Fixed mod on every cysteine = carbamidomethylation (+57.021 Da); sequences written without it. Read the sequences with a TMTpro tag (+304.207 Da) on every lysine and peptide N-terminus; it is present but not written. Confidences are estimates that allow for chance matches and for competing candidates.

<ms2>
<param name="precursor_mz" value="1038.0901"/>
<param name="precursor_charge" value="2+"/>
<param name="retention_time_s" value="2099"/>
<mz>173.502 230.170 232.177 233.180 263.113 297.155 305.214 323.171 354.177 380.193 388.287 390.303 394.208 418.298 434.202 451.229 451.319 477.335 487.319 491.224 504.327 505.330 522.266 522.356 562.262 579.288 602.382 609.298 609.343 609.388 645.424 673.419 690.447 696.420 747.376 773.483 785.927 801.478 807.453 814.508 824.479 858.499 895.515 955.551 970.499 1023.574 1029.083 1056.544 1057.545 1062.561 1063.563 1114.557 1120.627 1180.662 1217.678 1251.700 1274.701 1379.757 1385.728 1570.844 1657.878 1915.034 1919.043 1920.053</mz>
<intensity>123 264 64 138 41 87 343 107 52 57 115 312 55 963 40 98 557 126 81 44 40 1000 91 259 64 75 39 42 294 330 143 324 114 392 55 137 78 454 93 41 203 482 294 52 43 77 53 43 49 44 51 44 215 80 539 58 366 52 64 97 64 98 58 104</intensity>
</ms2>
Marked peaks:
505.330 → b2
418.298 → b1
451.319 → y1
1217.678 → y9
858.499 → b6
801.478 → b5
696.420 → y4
1274.701 → y10
305.214 → intact tag
609.388 → y3
673.419 → b4
390.303 → a1
895.515 → y6
609.343 → y9^2+
522.356 → y2
1120.627 → y8
824.479 → y5
645.424 → a4
773.483 → a5
477.335 → a2
323.171 → internal PPQ
451.229 → internal PAQGP
1570.844 → y13
807.453 → y5-NH3
522.266 → internal PPQAQ
297.155 → internal PAQ
487.319 → b2-H2O
1180.662 → b9
785.927 → y13^2+
1023.574 → y7
1385.728 → y11-NH3
1657.878 → y14
1251.700 → b10
380.193 → internal QGPP
394.208 → internal PPQA
1029.083 → precursor-H2O^2+
955.551 → b7
1379.757 → b11
354.177 → internal PAQG
609.298 → internal PPQAQS
602.382 → b3
Interpretation: LSPAQGPPQAQSSAK
Est. probability: 99%
Modified residues: only the fixed ones | Molecular formula: C78[13C]14H153N21[15N]4O28 | Cleavages seen: 14 of 14 | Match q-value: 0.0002

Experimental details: The sample was taken from Rattus norvegicus. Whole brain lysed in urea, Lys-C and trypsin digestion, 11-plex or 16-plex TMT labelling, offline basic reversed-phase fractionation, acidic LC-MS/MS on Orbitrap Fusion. Sample details: material: whole brain. The digesting enzyme was trypsin. Fragmentation was carried out by HCD, with Orbitrap Fusion as the instrument.